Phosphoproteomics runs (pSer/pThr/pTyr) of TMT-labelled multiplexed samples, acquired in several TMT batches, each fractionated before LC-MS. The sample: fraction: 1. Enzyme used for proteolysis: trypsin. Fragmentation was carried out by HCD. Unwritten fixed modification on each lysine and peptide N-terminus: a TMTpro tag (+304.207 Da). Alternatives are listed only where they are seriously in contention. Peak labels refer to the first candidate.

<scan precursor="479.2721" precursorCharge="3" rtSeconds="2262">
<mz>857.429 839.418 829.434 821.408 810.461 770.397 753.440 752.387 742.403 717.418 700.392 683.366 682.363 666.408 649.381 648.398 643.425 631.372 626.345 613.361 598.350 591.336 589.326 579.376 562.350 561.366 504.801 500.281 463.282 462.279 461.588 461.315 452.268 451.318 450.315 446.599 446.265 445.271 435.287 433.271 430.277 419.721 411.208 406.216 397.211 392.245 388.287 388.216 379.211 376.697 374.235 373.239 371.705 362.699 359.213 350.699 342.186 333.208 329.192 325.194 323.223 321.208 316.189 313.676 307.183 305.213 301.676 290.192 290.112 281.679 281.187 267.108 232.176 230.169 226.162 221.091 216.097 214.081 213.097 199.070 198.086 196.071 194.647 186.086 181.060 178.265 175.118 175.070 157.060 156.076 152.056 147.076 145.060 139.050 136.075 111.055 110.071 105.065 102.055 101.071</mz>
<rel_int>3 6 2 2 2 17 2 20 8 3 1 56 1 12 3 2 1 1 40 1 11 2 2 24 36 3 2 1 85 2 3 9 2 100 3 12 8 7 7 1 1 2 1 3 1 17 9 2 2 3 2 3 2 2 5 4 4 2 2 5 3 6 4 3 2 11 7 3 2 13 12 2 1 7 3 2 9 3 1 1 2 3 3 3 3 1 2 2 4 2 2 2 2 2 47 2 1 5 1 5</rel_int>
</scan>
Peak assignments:
  451.318 y1
  226.162 y1^2
  579.376 y2
  290.192 y2^2
  666.408 y3
  753.440 y4
  810.461 y5
  392.245 b1
  463.282 b2
  626.345 b3
  683.366 b4
  770.397 b5
  857.429 b6
  561.366 y2-H2O
  562.350 y2-NH3
  281.679 y2-NH3^2
  648.398 y3-H2O
  649.381 y3-NH3
  325.194 y3-NH3^2
  445.271 b2-H2O
  752.387 b5-H2O
  839.418 b6-H2O
  435.287 a2
  598.350 a3
  742.403 a5
  829.434 a6
  145.060 internal-GS
  147.076 internal-SS-CO
  157.060 internal-SS-H2O
  175.070 internal-SS
  198.086 internal-SQ-H2O
  216.097 internal-SQ
  221.091 internal-YG
  101.071 Imm-Q
  136.075 Imm-Y
  305.213 intact tag
Proposed peptide: SAYGSSQK, 99%
PTMs: only the fixed ones; Chemical formula: C50[13C]14H104N12[15N]4O20; Calculated monoisotopic mass: 1434.7964 Da; Mass error: -1.3 ppm; Observed mass: 1434.794 Da